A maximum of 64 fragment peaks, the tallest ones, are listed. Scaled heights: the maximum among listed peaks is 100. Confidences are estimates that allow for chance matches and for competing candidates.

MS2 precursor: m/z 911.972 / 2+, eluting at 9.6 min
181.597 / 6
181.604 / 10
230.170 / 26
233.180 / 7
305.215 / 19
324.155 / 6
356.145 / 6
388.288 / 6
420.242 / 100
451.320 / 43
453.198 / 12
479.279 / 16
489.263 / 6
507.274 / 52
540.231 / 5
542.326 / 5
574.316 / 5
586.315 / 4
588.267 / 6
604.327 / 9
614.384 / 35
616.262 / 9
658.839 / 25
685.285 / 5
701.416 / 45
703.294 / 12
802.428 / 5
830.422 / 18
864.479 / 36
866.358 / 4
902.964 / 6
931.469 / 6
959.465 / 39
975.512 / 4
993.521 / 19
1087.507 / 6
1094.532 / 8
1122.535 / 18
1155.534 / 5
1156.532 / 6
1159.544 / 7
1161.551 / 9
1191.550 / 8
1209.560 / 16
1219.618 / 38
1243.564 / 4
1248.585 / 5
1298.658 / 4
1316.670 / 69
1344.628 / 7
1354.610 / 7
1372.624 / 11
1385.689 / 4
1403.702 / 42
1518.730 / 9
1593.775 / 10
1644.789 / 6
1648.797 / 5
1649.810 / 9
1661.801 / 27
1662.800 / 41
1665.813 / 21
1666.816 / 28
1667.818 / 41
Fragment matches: y1 = 451.320; y2 = 614.384; y3 = 701.416; y4 = 864.479; y5 = 993.521; y7 = 1219.618; y8 = 1316.670; y8^2 = 658.839; y9 = 1403.702; b1 = 420.242; b2 = 507.274; b3 = 604.327; b5 = 830.422; b6 = 959.465; b7 = 1122.535; b8 = 1209.560; b9 = 1372.624; y5-H2O = 975.512; y8-H2O = 1298.658; y9-H2O = 1385.689; b2-H2O = 489.263; b3-H2O = 586.315; b8-H2O = 1191.550; b9-H2O = 1354.610; a2 = 479.279; a5 = 802.428; a6 = 931.469; a7 = 1094.532; a9 = 1344.628; precursor-H2O^2 = 902.964; int. PPE = 324.155; int. PEE = 356.145; int. PPEE = 453.198; int. PPEEY = 616.262; int. PPEEYS = 703.294; whole tag = 305.215
Candidate: (tmtpro)-DSPPEEYSYK(tmtpro)
ID confidence: 99%
Close rivals: nothing close
Modified residues: a TMTpro tag on the N-terminus and a TMTpro tag on K10
Elemental formula: C70[13C]14H125N13[15N]4O27
Calculated monoisotopic mass: 1821.9282 Da
Backbone bonds with an ion: 8 of 9
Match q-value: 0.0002
Protein: Choline/ethanolamine transporter FLVCR1 (Flvcr1, B2RXV4)
Residues: 318-327
Measured neutral mass: 1821.929 Da
Stretches of unproven order: P4-E5

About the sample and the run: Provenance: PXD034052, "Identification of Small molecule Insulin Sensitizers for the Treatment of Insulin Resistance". The sample originates from Mus musculus. Recorded for this sample: multiplex: pooled TMTpro-16plex channels of mixed experimental conditions. Peptides were generated by digestion with trypsin. Spectra from Orbitrap Eclipse, fragmentation method HCD.